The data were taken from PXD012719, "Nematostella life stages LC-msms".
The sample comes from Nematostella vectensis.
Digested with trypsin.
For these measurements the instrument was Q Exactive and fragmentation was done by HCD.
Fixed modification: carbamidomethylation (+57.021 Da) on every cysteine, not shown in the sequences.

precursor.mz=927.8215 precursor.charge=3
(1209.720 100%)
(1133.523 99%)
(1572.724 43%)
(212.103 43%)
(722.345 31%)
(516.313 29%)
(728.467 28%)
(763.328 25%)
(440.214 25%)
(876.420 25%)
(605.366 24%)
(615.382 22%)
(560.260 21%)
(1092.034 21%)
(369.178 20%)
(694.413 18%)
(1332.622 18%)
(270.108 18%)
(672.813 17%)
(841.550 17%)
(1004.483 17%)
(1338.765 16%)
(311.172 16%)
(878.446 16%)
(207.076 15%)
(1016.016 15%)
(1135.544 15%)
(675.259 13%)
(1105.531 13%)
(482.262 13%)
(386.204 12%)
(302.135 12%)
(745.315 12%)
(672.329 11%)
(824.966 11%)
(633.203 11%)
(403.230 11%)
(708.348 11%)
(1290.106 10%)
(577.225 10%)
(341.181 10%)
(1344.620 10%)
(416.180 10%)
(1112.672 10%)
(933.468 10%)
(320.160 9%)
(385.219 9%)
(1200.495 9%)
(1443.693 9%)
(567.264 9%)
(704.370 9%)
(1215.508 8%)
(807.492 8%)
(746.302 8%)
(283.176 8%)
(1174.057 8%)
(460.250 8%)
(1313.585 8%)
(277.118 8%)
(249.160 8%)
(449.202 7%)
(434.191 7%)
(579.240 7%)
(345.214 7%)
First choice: ITFRGEGDQEPNVEPGDVILVIQQK
How sure: 99%
Not ruled out: none in contention
Modifications: none; Chemical formula: C122H197N33O41; Precursor error: +2.9 ppm; Backbone bonds with an ion: 13 of 24; Taxon: Nematostella vectensis; Precursor neutral mass: 2780.443 Da
Labelled peaks:
* 212.103 = internal PN
* 270.108 = internal PGD
* 311.172 = internal PNV
* 369.178 = internal PGDV
* 385.219 = y3-H2O
* 386.204 = y3-NH3
* 403.230 = y3
* 440.214 = internal EPNV
* 482.262 = internal PGDVI
* 516.313 = y4
* 567.264 = b10²⁺
* 605.366 = y11²⁺
* 615.382 = y5
* 672.813 = b12²⁺
* 704.370 = b6
* 722.345 = b13²⁺
* 728.467 = y6
* 824.966 = y15²⁺
* 841.550 = y7
* 876.420 = b8
* 1004.483 = b9
* 1105.531 = a10
* 1112.672 = y10
* 1133.523 = b10
* 1209.720 = y11
* 1338.765 = y12
* 1344.620 = b12
* 1443.693 = b13
* 1572.724 = b14